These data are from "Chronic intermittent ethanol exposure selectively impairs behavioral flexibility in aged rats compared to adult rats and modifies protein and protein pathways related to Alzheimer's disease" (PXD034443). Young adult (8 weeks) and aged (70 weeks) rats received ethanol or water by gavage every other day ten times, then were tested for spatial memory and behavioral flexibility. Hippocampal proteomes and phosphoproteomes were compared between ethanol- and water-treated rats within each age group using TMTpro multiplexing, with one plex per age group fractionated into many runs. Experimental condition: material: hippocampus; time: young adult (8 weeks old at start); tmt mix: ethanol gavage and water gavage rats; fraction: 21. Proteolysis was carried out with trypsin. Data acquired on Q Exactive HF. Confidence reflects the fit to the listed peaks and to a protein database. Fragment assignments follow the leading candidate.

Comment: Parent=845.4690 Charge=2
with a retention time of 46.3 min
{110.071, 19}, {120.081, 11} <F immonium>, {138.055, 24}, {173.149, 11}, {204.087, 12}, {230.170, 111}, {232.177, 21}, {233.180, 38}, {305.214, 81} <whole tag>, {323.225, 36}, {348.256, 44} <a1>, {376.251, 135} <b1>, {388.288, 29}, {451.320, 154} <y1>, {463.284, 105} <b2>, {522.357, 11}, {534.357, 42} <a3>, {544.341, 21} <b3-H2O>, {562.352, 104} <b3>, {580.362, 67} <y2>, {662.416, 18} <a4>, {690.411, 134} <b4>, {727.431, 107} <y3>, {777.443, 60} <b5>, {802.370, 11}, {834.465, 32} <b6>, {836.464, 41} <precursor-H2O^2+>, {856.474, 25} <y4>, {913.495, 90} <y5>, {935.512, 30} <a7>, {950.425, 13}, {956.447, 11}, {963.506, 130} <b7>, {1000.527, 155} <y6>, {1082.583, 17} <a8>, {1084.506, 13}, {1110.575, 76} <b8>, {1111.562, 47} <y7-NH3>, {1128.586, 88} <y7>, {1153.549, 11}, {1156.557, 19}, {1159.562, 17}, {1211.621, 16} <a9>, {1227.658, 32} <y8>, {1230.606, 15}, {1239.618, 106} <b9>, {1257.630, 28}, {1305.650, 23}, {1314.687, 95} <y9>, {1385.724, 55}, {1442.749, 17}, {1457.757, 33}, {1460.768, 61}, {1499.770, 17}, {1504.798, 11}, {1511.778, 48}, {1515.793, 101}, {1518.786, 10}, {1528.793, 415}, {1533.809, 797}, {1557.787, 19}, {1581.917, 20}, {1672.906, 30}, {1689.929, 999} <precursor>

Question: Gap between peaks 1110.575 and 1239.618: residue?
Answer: The distance between the peaks is 129.043, which fits the residue mass of glutamate (E), 129.043.

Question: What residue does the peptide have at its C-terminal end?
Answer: The residue is lysine (K).

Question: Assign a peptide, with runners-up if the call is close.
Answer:
* [TMTpro]-ASVQSGEFEK[TMTpro], probability 0.99

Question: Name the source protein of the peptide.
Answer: Adenomatous polyposis coli protein (Apc, P70478), residues 1675 to 1684.